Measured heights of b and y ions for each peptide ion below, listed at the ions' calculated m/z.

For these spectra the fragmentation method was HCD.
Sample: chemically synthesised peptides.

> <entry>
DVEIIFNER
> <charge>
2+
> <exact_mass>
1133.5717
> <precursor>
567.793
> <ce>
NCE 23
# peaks
175.119(2) "y1"
215.103(49) "b2"
304.162(3) "y2"
339.682(7) "y5^2"
344.145(84) "b3"
396.224(1) "y6^2"
418.204(19) "y3"
457.229(49) "b4"
460.745(13) "y7^2"
565.273(84) "y4"
570.313(15) "b5"
678.357(100) "y5"
717.382(2) "b6"
791.441(49) "y6"
920.484(52) "y7"
$$$$

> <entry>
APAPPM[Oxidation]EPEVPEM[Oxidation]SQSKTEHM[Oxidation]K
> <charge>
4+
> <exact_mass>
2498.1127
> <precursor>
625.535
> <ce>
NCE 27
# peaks
147.113(2) "y1"
169.097(3) "b2"
240.134(3) "b3"
294.148(2) "y2"
337.187(2) "b4"
431.207(2) "y3"
434.240(3) "b5"
488.887(51) "y12^3"
521.910(4) "y13^3"
546.261(1) "y9^2"
581.275(5) "b6"
597.275(10) "y15^3"
619.779(5) "y10^2"
661.297(1) "y5"
684.300(6) "y11^2"
710.318(19) "b7"
732.827(100) "y12^2"
754.003(2) "y19^3"
777.682(1) "y20^3"
782.361(7) "y13^2"
807.371(1) "b8"
846.882(2) "y14^2"
876.424(1) "y7"
895.408(7) "y15^2"
936.413(43) "b9"
1035.482(14) "b10"
$$$$

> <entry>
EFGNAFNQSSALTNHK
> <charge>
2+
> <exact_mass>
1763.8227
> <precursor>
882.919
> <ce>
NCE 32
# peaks
147.113(21) "y1"
277.118(24) "b2"
284.172(92) "y2"
398.215(87) "y3"
448.183(21) "b4"
499.262(97) "y4"
519.220(26) "b5"
612.346(24) "y5"
683.383(29) "y6"
770.416(26) "y7"
857.448(95) "y8"
985.506(29) "y9"
1099.549(100) "y10"
1246.617(24) "y11"
$$$$

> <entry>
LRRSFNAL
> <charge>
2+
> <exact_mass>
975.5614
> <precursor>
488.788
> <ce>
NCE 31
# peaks
132.102(9) "y1"
203.139(7) "y2"
257.166(2) "b4^2"
270.192(1) "b2"
330.701(1) "b5^2"
387.722(8) "b6^2"
423.241(6) "b7^2"
432.246(100) "y7^2"
660.394(2) "b5"
707.383(3) "y6"
$$$$

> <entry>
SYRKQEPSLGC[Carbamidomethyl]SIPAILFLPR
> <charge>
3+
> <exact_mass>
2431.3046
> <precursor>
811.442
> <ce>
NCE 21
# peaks
463.795(21) "y8^2"
545.288(4) "b9^2"
645.408(4) "y5"
653.814(8) "b11^2"
697.330(12) "b12^2"
753.872(100) "b13^2"
792.400(8) "b6"
820.963(8) "y15^2"
894.459(4) "b16^2"
926.582(71) "y8"
$$$$